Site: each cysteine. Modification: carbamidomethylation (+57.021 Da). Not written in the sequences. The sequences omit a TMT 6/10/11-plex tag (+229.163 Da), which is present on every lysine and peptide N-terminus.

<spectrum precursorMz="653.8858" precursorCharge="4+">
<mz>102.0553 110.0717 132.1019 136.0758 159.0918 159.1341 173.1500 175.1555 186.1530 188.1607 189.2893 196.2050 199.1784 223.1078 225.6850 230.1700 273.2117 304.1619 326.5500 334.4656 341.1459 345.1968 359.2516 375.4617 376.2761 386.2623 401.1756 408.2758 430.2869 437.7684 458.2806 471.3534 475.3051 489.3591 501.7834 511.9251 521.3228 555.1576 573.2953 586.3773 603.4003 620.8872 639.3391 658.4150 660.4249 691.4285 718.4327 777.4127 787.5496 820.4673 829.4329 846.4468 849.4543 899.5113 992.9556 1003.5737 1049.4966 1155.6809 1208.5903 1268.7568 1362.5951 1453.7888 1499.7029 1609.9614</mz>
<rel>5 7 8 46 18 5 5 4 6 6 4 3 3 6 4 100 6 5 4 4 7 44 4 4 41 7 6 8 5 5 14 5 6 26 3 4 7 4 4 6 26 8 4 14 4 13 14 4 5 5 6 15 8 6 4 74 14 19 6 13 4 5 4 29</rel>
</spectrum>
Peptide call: DIKPENLLLDERDNLK (confidence 99%)
Elemental formula: C107[13C]12H201N26[15N]3O35; Precursor mass error: -0.5 ppm; Share of listed intensity explained: 63%; Bond coverage: 13 of 15; Source protein: Serine/threonine-protein kinase Chk1 (CHEK1, O14757); Position in protein: 130-145; Species: Homo sapiens; Neutral mass: 2611.514 Da; Order taken from the database: P4-E5, L9-D10
Matched peaks: 102.0553 = immonium E | 230.1700 = tag ion | 341.1459 = PEN internal | 345.1968 = b1 | 359.2516 = y1-NH3 | 376.2761 = y1 | 401.1756 = DER internal | 408.2758 = b3++ | 430.2869 = a2 | 437.7684 = y5++ | 458.2806 = b2 | 471.3534 = y2-H2O | 489.3591 = y2 | 521.3228 = b5++ | 586.3773 = y3-NH3 | 603.4003 = y3 | 691.4285 = b8++ | 718.4327 = y4 | 787.5496 = a3 | 899.5113 = y13++ | 1003.5737 = y6 | 1155.6809 = b6 | 1268.7568 = b7 | 1609.9614 = b10

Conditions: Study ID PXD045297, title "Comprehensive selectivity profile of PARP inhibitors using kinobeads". Sample species: Homo sapiens. The sample: material: lysate mix of HEK293, K-562, HepG2 cells and placenta; method: kinobeads pull-down, TMT labelled. Proteins were subjected to digestion with trypsin.